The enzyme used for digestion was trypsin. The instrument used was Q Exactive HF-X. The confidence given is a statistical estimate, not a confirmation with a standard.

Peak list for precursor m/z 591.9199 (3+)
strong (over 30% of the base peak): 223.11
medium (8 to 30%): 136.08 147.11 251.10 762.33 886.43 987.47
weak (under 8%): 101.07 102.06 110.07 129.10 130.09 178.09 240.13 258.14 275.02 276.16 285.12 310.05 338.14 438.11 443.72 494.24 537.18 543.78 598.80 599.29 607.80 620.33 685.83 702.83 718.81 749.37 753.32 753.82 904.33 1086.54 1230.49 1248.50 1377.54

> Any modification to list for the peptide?
Yes. Present: cysteinylation on C4.

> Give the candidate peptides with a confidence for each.
SYSC[+119.0041]QVTHEGSTVEK
Certainty: 90%
Not ruled out: n/a

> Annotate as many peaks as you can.
imm(Q) (101.07), imm(E) (102.06), imm(H) (110.07), y1-H2O+ (129.10), y1-NH3+ (130.09), imm(Y) (136.08), y1+ (147.11), a2+ (223.11), b2+ (251.10), y2-H2O+ (258.14), y2+ (276.16), int(SC[+119.0041]) (310.05), b3+ (338.14), int(SC[+119.0041]Q) (438.11), y8++ (443.72), y9++ (494.24), int(SC[+119.0041]QV) (537.18), y10++ (543.78), y11-H2O++ (598.80), y11-NH3++ (599.29), y11++ (607.80), y6+ (620.33), y12++ (718.81), y7+ (749.37), y13-H2O++ (753.32), y13-NH3++ (753.82), y13++ (762.33), y8+ (886.43), y9+ (987.47), y10+ (1086.54)

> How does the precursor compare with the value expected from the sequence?
Error +1.9 ppm vs. calculated m/z 591.9188.

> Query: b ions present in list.
b2 and b3.

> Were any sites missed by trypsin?
Zero missed sites.